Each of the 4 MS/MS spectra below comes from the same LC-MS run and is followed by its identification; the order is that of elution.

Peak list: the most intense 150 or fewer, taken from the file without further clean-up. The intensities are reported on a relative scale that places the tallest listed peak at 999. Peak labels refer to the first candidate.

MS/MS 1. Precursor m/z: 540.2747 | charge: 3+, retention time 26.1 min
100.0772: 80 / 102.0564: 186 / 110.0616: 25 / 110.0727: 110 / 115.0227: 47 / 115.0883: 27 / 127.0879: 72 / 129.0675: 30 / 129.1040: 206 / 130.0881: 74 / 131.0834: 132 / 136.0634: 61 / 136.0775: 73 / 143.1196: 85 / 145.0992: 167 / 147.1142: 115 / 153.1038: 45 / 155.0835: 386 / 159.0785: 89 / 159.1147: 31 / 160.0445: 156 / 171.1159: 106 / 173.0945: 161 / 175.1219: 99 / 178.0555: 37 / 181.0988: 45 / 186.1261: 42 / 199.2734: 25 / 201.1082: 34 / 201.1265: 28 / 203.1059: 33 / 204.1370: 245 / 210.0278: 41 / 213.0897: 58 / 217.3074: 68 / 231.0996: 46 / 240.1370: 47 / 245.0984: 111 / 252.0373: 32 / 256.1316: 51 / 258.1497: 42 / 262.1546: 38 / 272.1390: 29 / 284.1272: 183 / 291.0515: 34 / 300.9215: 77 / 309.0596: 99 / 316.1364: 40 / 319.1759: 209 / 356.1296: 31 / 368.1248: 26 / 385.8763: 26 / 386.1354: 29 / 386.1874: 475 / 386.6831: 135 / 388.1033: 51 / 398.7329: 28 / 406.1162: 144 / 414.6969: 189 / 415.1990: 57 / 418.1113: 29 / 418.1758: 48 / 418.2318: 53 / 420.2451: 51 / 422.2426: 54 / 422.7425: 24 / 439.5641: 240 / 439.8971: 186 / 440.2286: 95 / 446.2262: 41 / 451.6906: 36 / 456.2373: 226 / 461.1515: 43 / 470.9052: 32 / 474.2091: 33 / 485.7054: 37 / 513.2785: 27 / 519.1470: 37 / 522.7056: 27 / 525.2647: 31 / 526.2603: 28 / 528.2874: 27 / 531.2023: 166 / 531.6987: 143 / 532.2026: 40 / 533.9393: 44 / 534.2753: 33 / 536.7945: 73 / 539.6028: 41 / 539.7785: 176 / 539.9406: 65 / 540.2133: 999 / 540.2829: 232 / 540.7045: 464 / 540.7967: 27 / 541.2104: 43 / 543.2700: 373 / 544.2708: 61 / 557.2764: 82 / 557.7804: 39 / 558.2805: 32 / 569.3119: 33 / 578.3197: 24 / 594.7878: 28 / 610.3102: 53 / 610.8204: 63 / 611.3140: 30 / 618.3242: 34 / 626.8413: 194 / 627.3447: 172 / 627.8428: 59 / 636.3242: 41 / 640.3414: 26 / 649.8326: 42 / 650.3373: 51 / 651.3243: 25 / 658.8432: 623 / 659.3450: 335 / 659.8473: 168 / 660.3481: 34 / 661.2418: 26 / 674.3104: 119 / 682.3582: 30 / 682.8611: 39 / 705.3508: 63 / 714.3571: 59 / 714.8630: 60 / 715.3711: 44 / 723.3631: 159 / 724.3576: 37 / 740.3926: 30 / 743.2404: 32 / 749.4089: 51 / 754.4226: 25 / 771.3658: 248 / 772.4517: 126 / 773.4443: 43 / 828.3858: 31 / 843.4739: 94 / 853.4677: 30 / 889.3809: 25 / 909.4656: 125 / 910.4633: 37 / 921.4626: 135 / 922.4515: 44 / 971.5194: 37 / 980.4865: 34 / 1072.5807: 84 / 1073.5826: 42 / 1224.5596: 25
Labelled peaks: 102.0564 E immonium, 129.1040 y1-18, 130.0881 y1-17, 145.0992 a2, 147.1142 y1, 155.0835 b2-18, 173.0945 b2, 186.1261 y2-18, 201.1082 y4-17^2, 204.1370 y2, 284.1272 b3-18, 418.2318 y4, 422.2426 y8^2, 422.7425 y8^2 iso1, 439.5641 y12^3, 439.8971 y12^3 iso1, 440.2286 y12^3 iso2, 474.2091 int(PM[+15.9949]TQ), 528.2874 y10-17^2, 533.9393 prec-18^3, 534.2753 prec-18^3 iso1, 536.7945 y10^2, 539.9406 prec^3, 569.3119 int(PTRVD), 610.3102 y11^2, 626.8413 y12-64^2, 627.3447 y12-64^2 iso1, 627.8428 y12-64^2 iso2, 649.8326 y12-18^2, 650.3373 b12^2, 658.8432 y12^2, 659.3450 y12^2 iso1, 659.8473 y12^2 iso2, 660.3481 y12^2 iso3, 714.3571 y13-18^2, 714.8630 y13-17^2, 715.3711 y13-17^2 iso1, 723.3631 y13^2, 754.4226 y7-18, 772.4517 y7, 843.4739 y8, 971.5194 y9, 1072.5807 y10, 1073.5826 y10 iso1
Shortlist:
* ATEPM[+15.9949]TQAPTRVDGK with an M+1 precursor, probability 99%

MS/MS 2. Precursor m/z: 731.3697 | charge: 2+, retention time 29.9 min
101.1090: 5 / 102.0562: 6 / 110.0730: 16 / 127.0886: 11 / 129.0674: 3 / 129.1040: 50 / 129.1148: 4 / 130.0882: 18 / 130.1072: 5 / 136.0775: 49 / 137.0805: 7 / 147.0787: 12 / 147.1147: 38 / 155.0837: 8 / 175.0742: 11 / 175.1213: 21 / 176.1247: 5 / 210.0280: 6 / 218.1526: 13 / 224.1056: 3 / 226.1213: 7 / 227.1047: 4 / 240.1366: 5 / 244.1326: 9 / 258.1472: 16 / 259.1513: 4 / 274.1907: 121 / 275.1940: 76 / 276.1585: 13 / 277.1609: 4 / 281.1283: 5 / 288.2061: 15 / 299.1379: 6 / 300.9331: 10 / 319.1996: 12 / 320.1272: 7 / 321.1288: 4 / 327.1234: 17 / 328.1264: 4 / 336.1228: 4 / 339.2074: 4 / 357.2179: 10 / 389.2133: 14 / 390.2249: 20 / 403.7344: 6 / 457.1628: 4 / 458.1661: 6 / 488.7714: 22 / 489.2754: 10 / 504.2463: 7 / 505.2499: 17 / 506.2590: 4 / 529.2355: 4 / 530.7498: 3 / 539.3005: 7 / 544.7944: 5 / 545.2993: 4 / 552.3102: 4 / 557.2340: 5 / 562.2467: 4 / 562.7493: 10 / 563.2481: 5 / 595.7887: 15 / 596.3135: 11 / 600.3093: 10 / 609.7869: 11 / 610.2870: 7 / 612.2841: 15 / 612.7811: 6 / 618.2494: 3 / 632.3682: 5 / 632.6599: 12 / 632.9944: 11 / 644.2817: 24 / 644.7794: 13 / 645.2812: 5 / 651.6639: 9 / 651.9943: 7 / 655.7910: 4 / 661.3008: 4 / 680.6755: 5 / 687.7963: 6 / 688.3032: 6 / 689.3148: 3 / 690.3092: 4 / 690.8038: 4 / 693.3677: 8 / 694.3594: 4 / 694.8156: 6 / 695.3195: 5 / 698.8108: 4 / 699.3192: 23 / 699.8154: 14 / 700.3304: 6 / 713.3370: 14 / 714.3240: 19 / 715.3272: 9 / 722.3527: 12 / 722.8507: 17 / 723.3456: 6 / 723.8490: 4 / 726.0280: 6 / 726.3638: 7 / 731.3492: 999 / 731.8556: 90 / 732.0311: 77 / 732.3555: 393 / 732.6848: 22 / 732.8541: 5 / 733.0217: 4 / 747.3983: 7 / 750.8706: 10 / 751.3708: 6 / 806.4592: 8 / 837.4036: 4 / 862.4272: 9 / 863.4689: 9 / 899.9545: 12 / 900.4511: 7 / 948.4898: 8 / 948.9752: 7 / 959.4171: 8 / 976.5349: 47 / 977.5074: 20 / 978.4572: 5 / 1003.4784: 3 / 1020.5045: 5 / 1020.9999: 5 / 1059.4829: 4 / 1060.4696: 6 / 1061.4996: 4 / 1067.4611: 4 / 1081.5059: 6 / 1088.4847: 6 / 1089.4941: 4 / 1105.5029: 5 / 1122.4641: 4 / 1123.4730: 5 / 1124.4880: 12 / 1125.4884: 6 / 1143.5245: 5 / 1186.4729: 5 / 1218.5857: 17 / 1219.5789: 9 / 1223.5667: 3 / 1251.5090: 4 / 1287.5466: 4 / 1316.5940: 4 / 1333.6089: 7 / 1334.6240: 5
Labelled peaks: 101.1090 a1, 102.0562 E immonium, 129.1040 y1-18, 130.0882 y1-17, 130.1072 y1-18 iso1, 147.1147 y1, 218.1526 y2, 226.1213 b2-18, 227.1047 b2-17, 244.1326 b2, 319.1996 y3, 339.2074 b3-18, 357.2179 b3, 600.3093 b5, 632.3682 y6, 722.3527 prec-18^2, 722.8507 prec-17^2, 723.3456 prec-17^2 iso1, 723.8490 prec-17^2 iso2, 747.3983 y7, 862.4272 y8, 959.4171 b8, 1088.4847 y10-17, 1089.4941 y10-17 iso1, 1105.5029 y10, 1143.5245 b10, 1218.5857 y11, 1219.5789 y11 iso1, 1316.5940 y12-17, 1333.6089 y12
Shortlist:
* KDIQDN[+0.9840]DELATAK, probability 99%

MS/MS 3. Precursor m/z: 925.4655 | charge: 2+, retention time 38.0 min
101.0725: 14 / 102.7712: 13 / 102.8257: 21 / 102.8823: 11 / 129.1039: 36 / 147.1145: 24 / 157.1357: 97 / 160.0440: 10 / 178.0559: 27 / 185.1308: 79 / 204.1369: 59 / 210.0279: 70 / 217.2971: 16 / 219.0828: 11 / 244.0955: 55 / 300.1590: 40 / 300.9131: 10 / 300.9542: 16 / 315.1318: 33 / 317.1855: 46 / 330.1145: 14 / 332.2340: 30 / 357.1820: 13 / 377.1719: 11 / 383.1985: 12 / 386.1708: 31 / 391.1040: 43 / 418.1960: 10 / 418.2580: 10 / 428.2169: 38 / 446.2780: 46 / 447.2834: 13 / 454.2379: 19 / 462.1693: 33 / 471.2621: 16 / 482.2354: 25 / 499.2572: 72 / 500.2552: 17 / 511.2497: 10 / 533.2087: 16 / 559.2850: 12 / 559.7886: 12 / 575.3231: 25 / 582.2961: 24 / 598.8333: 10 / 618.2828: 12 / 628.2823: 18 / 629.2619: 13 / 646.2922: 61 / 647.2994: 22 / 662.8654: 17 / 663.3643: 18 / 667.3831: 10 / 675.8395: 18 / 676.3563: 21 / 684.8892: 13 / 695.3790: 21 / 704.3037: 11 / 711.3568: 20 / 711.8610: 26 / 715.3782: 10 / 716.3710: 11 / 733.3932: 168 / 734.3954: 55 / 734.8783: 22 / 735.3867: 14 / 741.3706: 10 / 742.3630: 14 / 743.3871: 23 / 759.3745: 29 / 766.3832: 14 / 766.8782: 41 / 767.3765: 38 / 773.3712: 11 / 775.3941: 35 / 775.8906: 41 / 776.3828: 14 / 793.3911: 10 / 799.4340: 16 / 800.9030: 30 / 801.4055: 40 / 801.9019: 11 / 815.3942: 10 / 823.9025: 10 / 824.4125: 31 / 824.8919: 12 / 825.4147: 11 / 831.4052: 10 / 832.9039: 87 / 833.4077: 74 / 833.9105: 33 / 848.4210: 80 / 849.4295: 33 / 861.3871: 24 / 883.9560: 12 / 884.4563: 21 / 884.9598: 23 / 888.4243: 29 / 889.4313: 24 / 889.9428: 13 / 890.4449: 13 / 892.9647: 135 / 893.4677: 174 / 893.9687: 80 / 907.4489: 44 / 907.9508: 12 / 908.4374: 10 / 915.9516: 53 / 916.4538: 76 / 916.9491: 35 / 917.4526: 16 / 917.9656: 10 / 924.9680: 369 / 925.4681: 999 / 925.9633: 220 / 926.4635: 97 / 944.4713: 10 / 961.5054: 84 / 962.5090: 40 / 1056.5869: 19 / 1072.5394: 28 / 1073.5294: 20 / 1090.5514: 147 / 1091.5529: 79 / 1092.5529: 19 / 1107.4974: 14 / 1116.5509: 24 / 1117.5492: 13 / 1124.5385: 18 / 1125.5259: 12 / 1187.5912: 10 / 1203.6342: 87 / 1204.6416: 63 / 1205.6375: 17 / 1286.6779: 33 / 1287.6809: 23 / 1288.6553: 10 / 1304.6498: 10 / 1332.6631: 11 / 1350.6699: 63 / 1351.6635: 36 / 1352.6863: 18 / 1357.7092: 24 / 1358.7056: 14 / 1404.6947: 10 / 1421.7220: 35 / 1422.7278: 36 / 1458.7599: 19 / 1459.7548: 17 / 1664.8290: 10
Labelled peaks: 101.0725 Q immonium, 129.1039 y1-18, 147.1145 y1, 157.1357 a2, 185.1308 b2, 204.1369 y2, 219.0828 int(AM[+15.9949]), 244.0955 int(DQ), 300.1590 b3, 315.1318 int(DQA), 332.2340 y3, 357.1820 int(IDQ), 428.2169 b4, 446.2780 y4, 447.2834 y4 iso1, 462.1693 int(DQAM[+15.9949]), 471.2621 a5, 482.2354 b5-17, 499.2572 b5, 575.3231 y5, 582.2961 b6-64, 628.2823 b6-18, 629.2619 b6-17, 646.2922 b6, 647.2994 b6 iso1, 675.8395 y12^2, 695.3790 b7-64, 711.3568 y13^2, 711.8610 y13^2 iso1, 715.3782 y7-18, 716.3710 y7-17, 733.3932 y7, 734.3954 y7 iso1, 741.3706 b7-18, 743.3871 y14-64^2, 759.3745 b7, 766.3832 y14-18^2, 766.8782 y14-17^2, 767.3765 y14-17^2 iso1, 775.3941 y14^2, 775.8906 y14^2 iso1, 800.9030 y15-64^2, 801.4055 y15-64^2 iso1, 801.9019 y15-64^2 iso2, 823.9025 y15-18^2, 832.9039 y15^2, 833.4077 y15^2 iso1, 833.9105 y15^2 iso2, 848.4210 y8, 849.4295 y8 iso1, 888.4243 b8, 889.4313 b8 iso1, 892.9647 prec-64^2, 893.4677 prec-64^2 iso1, 893.9687 prec-64^2 iso2, 915.9516 prec-18^2, 916.4538 prec-17^2, 916.9491 prec-17^2 iso1, 917.4526 prec-17^2 iso2, 924.9680 prec^2, 925.4681 prec^2 iso1, 925.9633 prec^2 iso2, 926.4635 prec^2 iso3, 944.4713 y9-17, 961.5054 y9, 962.5090 y9 iso1, 1072.5394 y10-18, 1073.5294 y10-17, 1090.5514 y10, 1091.5529 y10 iso1, 1092.5529 y10 iso2, 1203.6342 y11, 1204.6416 y11 iso1, 1205.6375 y11 iso2, 1286.6779 y12-64, 1287.6809 y12-64 iso1, 1332.6631 y12-18, 1350.6699 y12, 1351.6635 y12 iso1, 1357.7092 y13-64, 1358.7056 y13-64 iso1, 1404.6947 y13-17, 1421.7220 y13, 1422.7278 y13 iso1
Shortlist:
* AIDQAM[+15.9949]IELDGTENKGK with an M+1 precursor, probability 99%

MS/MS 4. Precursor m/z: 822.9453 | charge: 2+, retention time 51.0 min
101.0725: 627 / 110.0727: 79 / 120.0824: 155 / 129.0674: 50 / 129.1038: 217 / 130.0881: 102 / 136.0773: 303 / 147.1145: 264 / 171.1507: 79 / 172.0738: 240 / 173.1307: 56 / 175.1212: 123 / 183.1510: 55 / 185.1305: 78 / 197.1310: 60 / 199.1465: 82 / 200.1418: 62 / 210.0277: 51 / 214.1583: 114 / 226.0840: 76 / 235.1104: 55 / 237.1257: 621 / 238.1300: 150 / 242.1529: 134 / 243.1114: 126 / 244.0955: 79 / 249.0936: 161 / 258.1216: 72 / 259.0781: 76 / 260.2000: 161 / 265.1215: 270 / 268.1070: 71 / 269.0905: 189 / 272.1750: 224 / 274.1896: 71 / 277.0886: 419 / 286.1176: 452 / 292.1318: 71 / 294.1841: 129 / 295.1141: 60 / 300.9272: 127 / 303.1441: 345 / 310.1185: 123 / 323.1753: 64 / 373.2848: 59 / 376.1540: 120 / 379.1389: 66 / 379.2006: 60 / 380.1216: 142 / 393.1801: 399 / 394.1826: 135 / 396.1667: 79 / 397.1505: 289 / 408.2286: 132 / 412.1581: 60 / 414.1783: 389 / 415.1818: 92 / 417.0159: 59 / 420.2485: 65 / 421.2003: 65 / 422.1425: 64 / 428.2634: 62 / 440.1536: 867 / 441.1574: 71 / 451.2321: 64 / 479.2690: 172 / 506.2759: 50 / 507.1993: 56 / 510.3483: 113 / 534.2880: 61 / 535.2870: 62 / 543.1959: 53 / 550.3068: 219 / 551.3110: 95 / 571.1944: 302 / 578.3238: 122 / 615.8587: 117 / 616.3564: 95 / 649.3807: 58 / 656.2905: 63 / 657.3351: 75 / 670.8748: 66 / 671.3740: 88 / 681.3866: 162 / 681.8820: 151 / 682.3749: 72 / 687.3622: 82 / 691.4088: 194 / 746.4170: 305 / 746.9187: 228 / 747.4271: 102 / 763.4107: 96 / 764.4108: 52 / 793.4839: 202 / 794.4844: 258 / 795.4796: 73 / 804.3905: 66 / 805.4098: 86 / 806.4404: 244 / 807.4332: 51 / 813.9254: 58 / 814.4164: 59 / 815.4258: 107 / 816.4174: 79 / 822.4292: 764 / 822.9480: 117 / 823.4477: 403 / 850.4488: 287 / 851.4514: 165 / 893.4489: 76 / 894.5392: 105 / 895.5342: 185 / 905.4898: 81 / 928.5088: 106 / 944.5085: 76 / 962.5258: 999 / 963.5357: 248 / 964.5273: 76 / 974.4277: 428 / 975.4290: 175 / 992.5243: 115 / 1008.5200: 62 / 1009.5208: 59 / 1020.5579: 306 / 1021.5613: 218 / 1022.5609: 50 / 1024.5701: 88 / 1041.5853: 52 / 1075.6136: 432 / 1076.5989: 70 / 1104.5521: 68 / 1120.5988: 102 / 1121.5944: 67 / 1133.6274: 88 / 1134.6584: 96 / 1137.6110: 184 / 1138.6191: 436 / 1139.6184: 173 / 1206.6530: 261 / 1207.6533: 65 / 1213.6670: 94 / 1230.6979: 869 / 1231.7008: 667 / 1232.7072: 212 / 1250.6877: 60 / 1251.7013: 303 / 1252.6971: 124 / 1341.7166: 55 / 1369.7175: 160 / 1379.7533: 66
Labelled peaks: 101.0725 Q immonium, 120.0824 F immonium, 129.1038 y1-18, 130.0881 y1-17, 147.1145 y1, 172.0738 b2, 242.1529 int(VAA), 258.1216 a3, 268.1070 b3-18, 269.0905 b3-17, 286.1176 b3, 294.1841 y2, 396.1667 b4-18, 397.1505 b4-17, 408.2286 y3, 414.1783 b4, 415.1818 b4 iso1, 479.2690 y4, 550.3068 y5, 551.3110 y5 iso1, 615.8587 y12^2, 616.3564 y12^2 iso1, 649.3807 y6, 670.8748 y13-18^2, 671.3740 y13-17^2, 763.4107 y7, 764.4108 y7 iso1, 813.9254 prec-17^2, 850.4488 y8, 851.4514 y8 iso1, 1020.5579 y10, 1021.5613 y10 iso1, 1022.5609 y10 iso2, 1213.6670 y12-17, 1230.6979 y12, 1231.7008 y12 iso1, 1232.7072 y12 iso2
Shortlist:
* NGNQPLGLSNVAANFK with an M+1 precursor, probability 99%

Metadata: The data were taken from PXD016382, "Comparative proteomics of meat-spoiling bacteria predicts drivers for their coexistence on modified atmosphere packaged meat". Experimental condition: material: bacterial cells; medium: meat simulation medium; time: exponential growth phase. Digest: trypsin. Mass spectrometer: Q Exactive HF-X. Fragmentation method: HCD.